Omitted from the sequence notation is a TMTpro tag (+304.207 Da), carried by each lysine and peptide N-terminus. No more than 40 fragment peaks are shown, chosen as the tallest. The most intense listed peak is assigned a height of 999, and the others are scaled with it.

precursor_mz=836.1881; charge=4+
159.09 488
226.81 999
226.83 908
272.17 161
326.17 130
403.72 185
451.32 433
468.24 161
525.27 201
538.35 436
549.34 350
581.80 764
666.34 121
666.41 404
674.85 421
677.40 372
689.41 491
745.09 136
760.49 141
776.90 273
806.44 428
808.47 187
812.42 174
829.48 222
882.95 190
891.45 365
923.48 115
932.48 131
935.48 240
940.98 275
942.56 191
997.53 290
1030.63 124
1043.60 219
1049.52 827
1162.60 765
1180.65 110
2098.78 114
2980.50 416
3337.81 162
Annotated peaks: 451.32 y1; 538.35 y2; 666.41 y3; 829.48 y4; 942.56 y5; 1043.60 y6; 1180.65 y7; 776.90 y11^2+; 812.42 y12^2+; 891.45 y14^2+; 940.98 y15^2+; 997.53 y16^2+; 549.34 b2; 677.40 b3; 806.44 b4; 935.48 b5; 1049.52 b6; 1162.60 b7; 882.95 y14-NH3^2+; 932.48 y15-NH3^2+; 159.09 immonium W
Possible peptides:
1) MLQEENIWIVGTAGEADHTLYQSK, probability 99%
Mass error: -0.8 ppm; Intensity explained: 55%; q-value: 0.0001

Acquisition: Peptides were produced with trypsin as the protease. MS used: Orbitrap Fusion Lumos.